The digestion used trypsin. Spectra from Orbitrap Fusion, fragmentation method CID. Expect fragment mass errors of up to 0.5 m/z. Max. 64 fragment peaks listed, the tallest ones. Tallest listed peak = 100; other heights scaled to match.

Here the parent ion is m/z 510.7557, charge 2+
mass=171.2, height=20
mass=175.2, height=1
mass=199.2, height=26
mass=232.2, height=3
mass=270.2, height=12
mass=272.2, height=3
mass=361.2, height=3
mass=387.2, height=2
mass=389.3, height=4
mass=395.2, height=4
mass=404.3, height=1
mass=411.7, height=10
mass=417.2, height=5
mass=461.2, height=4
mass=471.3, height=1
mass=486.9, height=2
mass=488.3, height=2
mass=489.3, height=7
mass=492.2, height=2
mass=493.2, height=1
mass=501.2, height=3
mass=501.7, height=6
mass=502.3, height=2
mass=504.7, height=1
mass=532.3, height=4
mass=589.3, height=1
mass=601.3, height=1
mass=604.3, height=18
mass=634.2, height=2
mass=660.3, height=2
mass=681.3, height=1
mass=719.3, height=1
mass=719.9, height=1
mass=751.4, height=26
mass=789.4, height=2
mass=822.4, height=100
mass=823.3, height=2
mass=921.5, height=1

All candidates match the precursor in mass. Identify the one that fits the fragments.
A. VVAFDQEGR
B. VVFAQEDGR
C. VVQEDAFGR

Choose A, VVAFDQEGR.

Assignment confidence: 0.99
Annotation: a2 = 171.2; y1 = 175.2; b2 = 199.2; y2 = 232.2; b3 = 270.2; y3 = 361.2; a4 = 389.3; y7^2+ = 411.7; b4 = 417.2; y8^2+ = 461.2; y4 = 489.3; parent-18^2+ = 501.7; b5 = 532.3; y5 = 604.3; b6 = 660.3; y6 = 751.4; b7 = 789.4; y7 = 822.4; y7 M+1 = 823.3